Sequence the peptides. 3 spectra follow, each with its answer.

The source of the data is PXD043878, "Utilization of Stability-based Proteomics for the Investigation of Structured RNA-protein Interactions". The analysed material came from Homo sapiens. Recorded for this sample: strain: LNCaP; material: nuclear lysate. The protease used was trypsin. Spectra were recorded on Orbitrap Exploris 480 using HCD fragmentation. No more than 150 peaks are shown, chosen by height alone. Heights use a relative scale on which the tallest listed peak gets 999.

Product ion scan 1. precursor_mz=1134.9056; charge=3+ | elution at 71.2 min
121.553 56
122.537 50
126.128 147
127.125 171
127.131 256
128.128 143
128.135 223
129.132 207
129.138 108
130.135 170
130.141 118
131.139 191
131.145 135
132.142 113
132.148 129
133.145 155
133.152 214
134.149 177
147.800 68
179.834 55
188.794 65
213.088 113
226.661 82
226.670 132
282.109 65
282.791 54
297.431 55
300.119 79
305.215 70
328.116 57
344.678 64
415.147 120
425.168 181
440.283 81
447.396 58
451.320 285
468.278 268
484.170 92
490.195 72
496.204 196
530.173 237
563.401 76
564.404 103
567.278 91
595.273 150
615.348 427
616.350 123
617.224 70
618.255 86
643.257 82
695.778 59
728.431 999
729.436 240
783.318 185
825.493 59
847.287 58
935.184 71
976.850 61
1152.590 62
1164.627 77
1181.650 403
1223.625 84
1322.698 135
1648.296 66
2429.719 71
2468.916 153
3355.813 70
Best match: (tmtpro)-YFLPPDDAVPSDDDLGTVPDYNQLK(tmtpro) (prob. 90%)
Precursor mass error: -6.3 ppm
Order taken from the database: P4-D7, P10-V18, P19-Q23
Assigned peaks: 451.32 is y1, 564.40 is y2, 1181.65 is y7, 468.28 is b1, 615.35 is b2, 728.43 is b3, 1152.59 is b7, 1223.63 is b8, 1322.70 is b9, 1164.63 is y7-NH3, 440.28 is a1, 213.09 is int(PD), 282.11 is int(PSD-H2O), 300.12 is int(PSD), 328.12 is int(PDD), 415.15 is int(PSDD), 425.17 is int(PPDD), 490.20 is int(PDYN), 496.20 is int(PPDDA), 530.17 is int(PSDDD), 595.27 is int(PPDDAV), 618.26 is int(PDYNQ), 643.26 is int(PSDDDL), 305.22 is intact tag, 126.13 is tag reporter, 127.13 is tag reporter, 127.13 is tag reporter, 128.13 is tag reporter, 128.14 is tag reporter, 129.13 is tag reporter, 129.14 is tag reporter, 130.14 is tag reporter, 130.14 is tag reporter, 131.14 is tag reporter, 131.15 is tag reporter, 132.14 is tag reporter, 132.15 is tag reporter, 133.15 is tag reporter, 133.15 is tag reporter, 134.15 is tag reporter, 616.35 is b2 M+1, 729.44 is b3 M+1

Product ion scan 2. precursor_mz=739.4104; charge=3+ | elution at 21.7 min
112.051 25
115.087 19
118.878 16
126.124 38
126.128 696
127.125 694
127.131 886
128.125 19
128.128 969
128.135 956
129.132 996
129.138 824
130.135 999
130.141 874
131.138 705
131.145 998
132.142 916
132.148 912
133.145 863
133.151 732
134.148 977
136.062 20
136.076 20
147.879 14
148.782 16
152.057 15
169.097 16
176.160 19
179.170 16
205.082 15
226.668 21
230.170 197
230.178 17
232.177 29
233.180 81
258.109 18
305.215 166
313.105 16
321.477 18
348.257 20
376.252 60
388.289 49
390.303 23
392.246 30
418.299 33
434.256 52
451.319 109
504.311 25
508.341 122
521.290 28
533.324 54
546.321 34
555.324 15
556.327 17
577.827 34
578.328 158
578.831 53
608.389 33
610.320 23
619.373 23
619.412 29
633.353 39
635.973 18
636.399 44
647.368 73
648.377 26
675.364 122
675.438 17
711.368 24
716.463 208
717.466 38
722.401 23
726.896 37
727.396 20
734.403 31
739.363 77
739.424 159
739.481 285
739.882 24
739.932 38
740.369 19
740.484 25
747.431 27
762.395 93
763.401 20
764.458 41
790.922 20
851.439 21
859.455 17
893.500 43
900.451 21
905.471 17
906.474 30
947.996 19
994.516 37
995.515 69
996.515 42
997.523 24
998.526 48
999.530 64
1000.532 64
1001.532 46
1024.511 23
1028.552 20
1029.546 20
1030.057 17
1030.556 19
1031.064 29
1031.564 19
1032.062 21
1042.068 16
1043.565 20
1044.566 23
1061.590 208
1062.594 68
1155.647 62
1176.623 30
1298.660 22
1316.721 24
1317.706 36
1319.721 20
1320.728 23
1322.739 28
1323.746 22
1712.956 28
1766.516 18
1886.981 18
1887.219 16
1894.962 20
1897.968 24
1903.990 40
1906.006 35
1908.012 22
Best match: (tmtpro)-ESSK(tmtpro)DPAEQQGK(tmtpro) (prob. 99%)
Precursor mass error: -7.8 ppm
Order taken from the database: S3-K4, P6-A7
Assigned peaks: 451.32 is y1, 508.34 is y2, 636.40 is y3, 764.46 is y4, 893.50 is y5, 1061.59 is y7, 1176.62 is y8, 434.26 is b1, 521.29 is b2, 1155.65 is b5, 578.33 is b5^2, 726.90 is b8^2, 790.92 is b9^2, 619.37 is y3-NH3, 747.43 is y4-NH3, 1044.57 is y7-NH3, 722.40 is int(SSK(tmtpro)D), 305.22 is intact tag, 126.12 is tag reporter, 126.13 is tag reporter, 127.13 is tag reporter, 127.13 is tag reporter, 128.13 is tag reporter, 128.13 is tag reporter, 128.14 is tag reporter, 129.13 is tag reporter, 129.14 is tag reporter, 130.14 is tag reporter, 130.14 is tag reporter, 131.14 is tag reporter, 131.15 is tag reporter, 132.14 is tag reporter, 132.15 is tag reporter, 133.15 is tag reporter, 133.15 is tag reporter, 134.15 is tag reporter, 578.83 is b5^2 M+1, 727.40 is b8^2 M+1, 1062.59 is y7 M+1

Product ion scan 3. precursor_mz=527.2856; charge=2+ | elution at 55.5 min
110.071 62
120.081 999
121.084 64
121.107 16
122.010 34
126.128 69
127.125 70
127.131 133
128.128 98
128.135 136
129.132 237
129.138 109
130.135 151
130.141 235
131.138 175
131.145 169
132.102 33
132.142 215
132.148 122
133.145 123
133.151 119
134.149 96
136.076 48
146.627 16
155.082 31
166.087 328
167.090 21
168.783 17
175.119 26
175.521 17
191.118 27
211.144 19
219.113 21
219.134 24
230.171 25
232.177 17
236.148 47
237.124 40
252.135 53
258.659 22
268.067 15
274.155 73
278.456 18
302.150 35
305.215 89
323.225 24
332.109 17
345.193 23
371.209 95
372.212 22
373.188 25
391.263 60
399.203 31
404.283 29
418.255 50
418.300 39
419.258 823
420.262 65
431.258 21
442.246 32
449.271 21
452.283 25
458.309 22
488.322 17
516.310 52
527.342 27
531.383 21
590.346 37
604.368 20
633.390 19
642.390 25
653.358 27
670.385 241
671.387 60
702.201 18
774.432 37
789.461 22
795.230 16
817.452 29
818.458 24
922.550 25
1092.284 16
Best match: (tmtpro)-NPPGFAF (prob. 95%)
Precursor mass error: -4.7 ppm
Order taken from the database: P3-G4
Assigned peaks: 166.09 is y1, 237.12 is y2, 419.26 is b1, 516.31 is b2, 670.39 is b4, 817.45 is b5, 219.11 is y2-H2O, 653.36 is b4-NH3, 391.26 is a1, 642.39 is a4, 789.46 is a5, 155.08 is int(PG), 252.14 is int(PPG), 302.15 is int(PGF), 373.19 is int(PGFA), 399.20 is int(PPGF), 120.08 is immonium F, 305.22 is intact tag, 126.13 is tag reporter, 127.13 is tag reporter, 127.13 is tag reporter, 128.13 is tag reporter, 128.14 is tag reporter, 129.13 is tag reporter, 129.14 is tag reporter, 130.14 is tag reporter, 130.14 is tag reporter, 131.14 is tag reporter, 131.15 is tag reporter, 132.14 is tag reporter, 132.15 is tag reporter, 133.15 is tag reporter, 133.15 is tag reporter, 134.15 is tag reporter, 121.08 is immonium F M+1, 167.09 is y1 M+1, 420.26 is b1 M+1, 671.39 is b4 M+1, 818.46 is b5 M+1